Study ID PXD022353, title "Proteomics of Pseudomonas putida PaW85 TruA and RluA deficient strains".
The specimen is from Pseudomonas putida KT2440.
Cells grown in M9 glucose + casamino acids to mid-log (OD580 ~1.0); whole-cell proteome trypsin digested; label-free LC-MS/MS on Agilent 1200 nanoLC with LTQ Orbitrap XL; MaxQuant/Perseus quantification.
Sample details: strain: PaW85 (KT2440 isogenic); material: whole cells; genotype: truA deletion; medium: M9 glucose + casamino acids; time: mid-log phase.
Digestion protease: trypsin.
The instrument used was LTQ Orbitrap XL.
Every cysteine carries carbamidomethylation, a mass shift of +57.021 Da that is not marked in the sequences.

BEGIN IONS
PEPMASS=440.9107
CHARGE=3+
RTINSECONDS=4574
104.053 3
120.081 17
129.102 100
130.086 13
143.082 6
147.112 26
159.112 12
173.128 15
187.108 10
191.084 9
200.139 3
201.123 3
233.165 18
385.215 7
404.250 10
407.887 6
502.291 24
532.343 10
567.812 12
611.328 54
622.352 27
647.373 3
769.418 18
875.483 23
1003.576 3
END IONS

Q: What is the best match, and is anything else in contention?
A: VSMKDIDKGSLK 0.99

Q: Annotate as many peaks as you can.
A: 147.112 = y1+ | 404.250 = y4+ | 532.343 = y5+ | 647.373 = y6+ | 875.483 = y8+ | 1003.576 = y9+ | 502.291 = y9++ | 567.812 = y10++ | 611.328 = y11++ | 407.887 = y11+++ | 187.108 = b2+ | 129.102 = y1-H2O+ | 130.086 = y1-NH3+ | 159.112 = a2+ | 173.128 = SL-CO internal | 201.123 = SL internal | 104.053 = M immonium